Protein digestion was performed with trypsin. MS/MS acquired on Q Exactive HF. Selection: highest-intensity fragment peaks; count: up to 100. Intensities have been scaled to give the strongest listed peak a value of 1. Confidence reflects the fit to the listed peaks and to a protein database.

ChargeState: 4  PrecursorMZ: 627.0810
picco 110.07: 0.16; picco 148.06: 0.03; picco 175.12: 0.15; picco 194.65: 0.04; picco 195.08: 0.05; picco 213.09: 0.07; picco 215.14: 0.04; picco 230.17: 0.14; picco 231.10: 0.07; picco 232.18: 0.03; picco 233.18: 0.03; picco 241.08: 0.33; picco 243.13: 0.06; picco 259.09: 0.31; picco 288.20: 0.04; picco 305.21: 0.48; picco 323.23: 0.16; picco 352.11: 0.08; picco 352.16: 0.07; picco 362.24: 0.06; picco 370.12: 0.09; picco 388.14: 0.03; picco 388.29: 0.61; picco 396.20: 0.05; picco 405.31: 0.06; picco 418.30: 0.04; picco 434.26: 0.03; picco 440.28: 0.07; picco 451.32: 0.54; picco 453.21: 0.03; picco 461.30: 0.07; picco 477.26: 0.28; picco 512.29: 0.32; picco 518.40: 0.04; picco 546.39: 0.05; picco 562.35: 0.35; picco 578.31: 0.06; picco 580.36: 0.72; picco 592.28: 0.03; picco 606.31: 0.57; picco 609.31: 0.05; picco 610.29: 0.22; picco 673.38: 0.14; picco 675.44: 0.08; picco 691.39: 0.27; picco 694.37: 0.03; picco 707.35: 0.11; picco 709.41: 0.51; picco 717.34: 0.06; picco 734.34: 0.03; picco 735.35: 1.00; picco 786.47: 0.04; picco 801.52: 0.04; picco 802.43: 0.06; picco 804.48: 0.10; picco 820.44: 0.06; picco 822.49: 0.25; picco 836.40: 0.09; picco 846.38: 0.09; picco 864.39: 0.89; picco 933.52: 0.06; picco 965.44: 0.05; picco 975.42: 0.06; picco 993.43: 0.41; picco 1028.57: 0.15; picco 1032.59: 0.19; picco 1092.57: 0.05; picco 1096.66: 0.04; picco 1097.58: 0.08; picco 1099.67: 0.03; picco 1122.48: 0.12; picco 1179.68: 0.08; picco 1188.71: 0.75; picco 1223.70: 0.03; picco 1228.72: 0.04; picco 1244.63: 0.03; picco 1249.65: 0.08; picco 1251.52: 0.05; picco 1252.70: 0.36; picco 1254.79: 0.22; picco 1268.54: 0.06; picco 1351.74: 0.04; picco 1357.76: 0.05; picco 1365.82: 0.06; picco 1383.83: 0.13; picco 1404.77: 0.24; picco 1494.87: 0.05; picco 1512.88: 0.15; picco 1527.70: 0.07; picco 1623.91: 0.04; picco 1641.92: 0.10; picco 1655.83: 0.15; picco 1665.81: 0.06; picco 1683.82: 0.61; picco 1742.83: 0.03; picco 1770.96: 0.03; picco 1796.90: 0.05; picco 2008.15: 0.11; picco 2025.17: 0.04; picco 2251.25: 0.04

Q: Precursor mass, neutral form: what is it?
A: The calculation (m/z − 1.00728) × 4 returns 2504.295 Da.

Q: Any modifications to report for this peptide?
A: Yes; a TMTpro tag on the N-terminus, a TMTpro tag on K9 and a TMTpro tag on K13.

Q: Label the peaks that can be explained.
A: [(451.32, "y1"), (580.36, "y2"), (709.41, "y3"), (822.49, "y4"), (1254.79, "y5"), (1383.83, "y6"), (1512.88, "y7"), (1641.92, "y8"), (1770.96, "y9"), (362.24, "b1"), (477.26, "b2"), (606.31, "b3"), (735.35, "b4"), (864.39, "b5"), (993.43, "b6"), (1122.48, "b7"), (1251.52, "b8"), (1683.82, "b9"), (1796.90, "b10"), (562.35, "y2-H2O"), (691.39, "y3-H2O"), (804.48, "y4-H2O"), (1365.82, "y6-H2O"), (1494.87, "y7-H2O"), (1623.91, "y8-H2O"), (717.34, "b4-H2O"), (846.38, "b5-H2O"), (975.42, "b6-H2O"), (1665.81, "b9-H2O"), (578.31, "a3"), (707.35, "a4"), (836.40, "a5"), (965.44, "a6"), (1655.83, "a9"), (215.14, "internal-LE-CO"), (231.10, "internal-EE-CO"), (241.08, "internal-EE-H2O"), (243.13, "internal-LE"), (259.09, "internal-EE"), (370.12, "internal-EEE-H2O"), (388.14, "internal-EEE"), (518.40, "internal-K(+304.21)L-CO"), (546.39, "internal-K(+304.21)L"), (675.44, "internal-EK(+304.21)L"), (820.44, "internal-EEEK(+304.21)"), (305.21, "intact tag")]

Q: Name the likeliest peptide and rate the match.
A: (+304.21)-GDEEEEEEK(+304.21)LEEK(+304.21)
Match probability: 0.99
Runners-up: -